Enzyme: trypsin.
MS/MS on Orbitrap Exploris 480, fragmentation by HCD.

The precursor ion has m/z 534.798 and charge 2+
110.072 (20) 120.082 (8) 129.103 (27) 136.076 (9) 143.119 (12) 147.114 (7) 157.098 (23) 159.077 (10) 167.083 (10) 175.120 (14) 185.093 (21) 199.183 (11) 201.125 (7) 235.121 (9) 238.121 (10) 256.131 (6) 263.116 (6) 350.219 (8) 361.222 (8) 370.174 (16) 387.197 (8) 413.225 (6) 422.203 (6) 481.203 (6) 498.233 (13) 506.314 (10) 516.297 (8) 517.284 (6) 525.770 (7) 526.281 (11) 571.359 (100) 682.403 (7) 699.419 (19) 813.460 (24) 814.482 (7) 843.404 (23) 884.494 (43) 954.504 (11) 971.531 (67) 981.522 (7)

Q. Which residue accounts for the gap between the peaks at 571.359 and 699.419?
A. The gap comes to 128.060. The residue that fits is glutamine (Q), residue mass 128.059.

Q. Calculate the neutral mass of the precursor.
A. 1067.581 Da; that is (m/z − 1.00728) times 2.

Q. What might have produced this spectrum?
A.
1. PSANQPLSVR 99%

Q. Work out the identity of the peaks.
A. 157.098: a2; 159.077: internal SA; 167.083: b2-H2O; 175.120: y1; 185.093: b2; 201.125: internal LS; 238.121: b3-H2O; 256.131: b3; 361.222: y3; 370.174: b4; 481.203: b5-NH3; 498.233: b5; 526.281: p-NH3++; 571.359: y5; 699.419: y6; 813.460: y7; 884.494: y8; 954.504: y9-NH3; 971.531: y9

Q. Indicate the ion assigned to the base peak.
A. m/z 571.359 is assigned as y5, that is, the last 5 residues (PLSVR), charge 1+.

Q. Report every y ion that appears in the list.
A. y1, y3, y5, y6, y7, y8 and y9.